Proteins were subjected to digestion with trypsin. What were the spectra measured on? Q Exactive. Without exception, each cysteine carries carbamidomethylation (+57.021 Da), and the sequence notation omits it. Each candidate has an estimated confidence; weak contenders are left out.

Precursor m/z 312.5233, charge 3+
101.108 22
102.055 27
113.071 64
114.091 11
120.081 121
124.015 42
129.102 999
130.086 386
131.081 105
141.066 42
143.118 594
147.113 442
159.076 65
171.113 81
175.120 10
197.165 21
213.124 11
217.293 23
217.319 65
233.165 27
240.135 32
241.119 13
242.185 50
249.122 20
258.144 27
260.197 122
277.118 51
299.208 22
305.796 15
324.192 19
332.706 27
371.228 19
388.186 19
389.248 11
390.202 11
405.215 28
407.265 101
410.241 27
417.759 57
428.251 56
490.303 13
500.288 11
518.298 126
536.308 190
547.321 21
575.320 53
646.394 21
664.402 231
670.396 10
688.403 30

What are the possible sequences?
  TGLKEFLK, secure

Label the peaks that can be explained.
K immonium at 101.108, E immonium at 102.055, F immonium at 120.081, y_1-H2O at 129.102, y_1-NH3 at 130.086, a_2 at 131.081, b_2-H2O at 141.066, GL-CO internal at 143.118, y_1 at 147.113, b_2 at 159.076, GL internal at 171.113, KE-H2O internal at 240.135, y_2-H2O at 242.185, EF-CO internal at 249.122, KE internal at 258.144, y_2 at 260.197, EF internal at 277.118, GLK internal at 299.208, y_5-NH3++ at 324.192, y_5++ at 332.706, LKE internal at 371.228, y_6++ at 389.248, EFL internal at 390.202, KEF internal at 405.215, y_3 at 407.265, y_7++ at 417.759, GLKE internal at 428.251, y_4-H2O at 518.298, y_4 at 536.308, y_5-H2O at 646.394, y_5 at 664.402